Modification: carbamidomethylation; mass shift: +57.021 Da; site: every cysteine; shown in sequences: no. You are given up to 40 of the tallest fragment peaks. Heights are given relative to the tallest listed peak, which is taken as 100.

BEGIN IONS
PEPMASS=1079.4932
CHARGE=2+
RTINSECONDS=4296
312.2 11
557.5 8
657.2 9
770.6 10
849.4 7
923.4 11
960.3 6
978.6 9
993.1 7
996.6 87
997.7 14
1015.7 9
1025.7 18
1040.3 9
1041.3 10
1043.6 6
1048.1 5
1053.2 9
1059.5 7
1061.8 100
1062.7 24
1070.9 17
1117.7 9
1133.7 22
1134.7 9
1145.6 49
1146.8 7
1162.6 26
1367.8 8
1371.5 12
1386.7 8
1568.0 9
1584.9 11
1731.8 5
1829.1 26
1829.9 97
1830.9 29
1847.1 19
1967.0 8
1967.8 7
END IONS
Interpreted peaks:
312.2 → y(2) +HR
770.6 → y(6)
996.6 → y(8) +PE
1133.7 → y(9) +H
1367.8 → y(11) +SF
1584.9 → y(13) +GC
849.4 → y(14) 2+ +L
923.4 → y(15) 2+ +F
1015.7 → y(17) 2+ +GQ
1025.7 → b(9)
1162.6 → b(10) +H
1731.8 → b(15)
1847.1 → b(16) +D
978.6 → y(8)-H2O
557.5 → b(5)-NH3
1145.6 → b(10)-NH3
1829.9 → b(16)-NH3
1967.0 → b(17)-NH3
1070.9 → p-H2O 2+
997.7 → y(8) iso1
1134.7 → y(9) iso1
1146.8 → b(10)-NH3 iso1
1830.9 → b(16)-NH3 iso1
1967.8 → b(17)-NH3 iso1
Interpretation: QGQFLGCSFHPELTEDHR (confidence 99%)
Mods: only the fixed ones
Theoretical neutral mass: 2156.9698 Da
Mass error: +1.0 ppm
Explained intensity: 66%
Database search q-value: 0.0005
Taxon: Bacillus subtilis
Stretches of unproven order: G2-Q3, G6-C7, S8-F9, P11-E12, L13-E15, H17-R18

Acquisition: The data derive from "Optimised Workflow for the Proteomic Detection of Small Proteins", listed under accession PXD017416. Sample species: Bacillus subtilis subsp. subtilis str. 168. Sample conditions: strain: 168 trp+; material: cells; extract: trypsin digest; method: LTQ Orbitrap Elite, CID. Proteins were subjected to digestion with trypsin. The fragments were produced by CID. Fragment tolerance: 0.5 m/z.